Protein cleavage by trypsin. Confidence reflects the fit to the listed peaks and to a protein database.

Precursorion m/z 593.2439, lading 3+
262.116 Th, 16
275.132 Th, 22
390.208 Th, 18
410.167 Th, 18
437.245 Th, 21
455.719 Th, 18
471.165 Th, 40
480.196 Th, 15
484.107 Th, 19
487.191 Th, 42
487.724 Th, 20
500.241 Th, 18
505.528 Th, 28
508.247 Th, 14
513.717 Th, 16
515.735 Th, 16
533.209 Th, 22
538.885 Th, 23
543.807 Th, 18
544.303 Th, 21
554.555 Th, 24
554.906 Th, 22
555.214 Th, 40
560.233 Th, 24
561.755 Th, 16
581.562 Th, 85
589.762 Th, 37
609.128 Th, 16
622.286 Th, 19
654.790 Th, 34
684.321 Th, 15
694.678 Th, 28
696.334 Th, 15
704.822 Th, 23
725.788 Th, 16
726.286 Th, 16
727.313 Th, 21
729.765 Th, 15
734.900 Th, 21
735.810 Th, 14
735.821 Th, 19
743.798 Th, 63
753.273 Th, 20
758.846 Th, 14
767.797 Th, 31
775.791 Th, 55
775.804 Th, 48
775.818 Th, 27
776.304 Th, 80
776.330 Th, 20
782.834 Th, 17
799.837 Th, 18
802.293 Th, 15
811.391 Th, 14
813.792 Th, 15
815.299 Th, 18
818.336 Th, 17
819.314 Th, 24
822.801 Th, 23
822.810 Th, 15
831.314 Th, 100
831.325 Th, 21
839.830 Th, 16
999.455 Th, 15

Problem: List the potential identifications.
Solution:
#1 VQY[+79.9663]EGFRPGM[+15.9949]Y[+79.9663]VR (0.98)

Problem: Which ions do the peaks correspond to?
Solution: 818.34 [y6] | 487.72 [y7(2+)] | 589.76 [y9(2+)] | 775.80 [y11(2+)] | 839.83 [y12(2+)] | 471.17 [b3] | 802.29 [b12(2+)] | 455.72 [y7-CH4SO(2+)] | 743.80 [y11-CH4SO(2+)] | 831.31 [y12-NH3(2+)] | 776.30 [y11(2+) isotope]

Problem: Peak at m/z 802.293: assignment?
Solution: m/z 802.293 is b12(2+): the first 12 residues (VQYEGFRPGMYV), charge 2+.

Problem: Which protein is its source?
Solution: Ribosome biogenesis protein BMS1 homolog (BMS1, Q14692), residues 875 to 887.

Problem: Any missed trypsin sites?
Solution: No missed sites.